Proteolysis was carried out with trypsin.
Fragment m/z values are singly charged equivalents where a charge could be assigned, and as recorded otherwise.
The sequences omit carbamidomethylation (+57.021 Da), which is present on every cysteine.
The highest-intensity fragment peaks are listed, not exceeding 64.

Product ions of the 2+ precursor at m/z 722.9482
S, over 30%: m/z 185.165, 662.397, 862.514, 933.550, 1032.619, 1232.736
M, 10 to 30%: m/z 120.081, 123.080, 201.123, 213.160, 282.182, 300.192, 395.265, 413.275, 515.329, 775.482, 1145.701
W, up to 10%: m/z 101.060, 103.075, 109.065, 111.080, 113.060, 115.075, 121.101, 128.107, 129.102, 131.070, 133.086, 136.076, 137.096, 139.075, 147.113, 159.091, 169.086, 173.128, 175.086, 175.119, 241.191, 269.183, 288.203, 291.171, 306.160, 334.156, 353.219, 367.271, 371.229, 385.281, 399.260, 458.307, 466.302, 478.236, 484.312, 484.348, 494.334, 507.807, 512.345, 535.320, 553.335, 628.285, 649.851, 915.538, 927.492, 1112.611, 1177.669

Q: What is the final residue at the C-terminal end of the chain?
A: That is arginine (R).

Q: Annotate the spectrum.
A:
m/z 175.119: y1
m/z 288.203: y2
m/z 458.307: y4
m/z 515.329: y5
m/z 662.397: y6
m/z 775.482: y7
m/z 862.514: y8
m/z 933.550: y9
m/z 1032.619: y10
m/z 1145.701: y11
m/z 1232.736: y12
m/z 213.160: b2
m/z 300.192: b3
m/z 413.275: b4
m/z 512.345: b5
m/z 915.538: y9-H2O
m/z 507.807: y10-H2O^2
m/z 282.182: b3-H2O
m/z 395.265: b4-H2O
m/z 494.334: b5-H2O
m/z 185.165: a2
m/z 385.281: a4
m/z 484.348: a5
m/z 173.128: SL-CO internal
m/z 201.123: SL internal
m/z 371.229: SLVA internal
m/z 399.260: VSLV internal
m/z 120.081: Imm-F

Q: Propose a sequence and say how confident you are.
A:
1) LVSLVASLFGGILR [confident]

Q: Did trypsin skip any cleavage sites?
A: No missed cleavages.

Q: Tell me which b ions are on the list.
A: b2, b3, b4 and b5.

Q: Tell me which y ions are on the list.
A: y1, y2, y4, y5, y6, y7, y8, y9, y10, y11 and y12.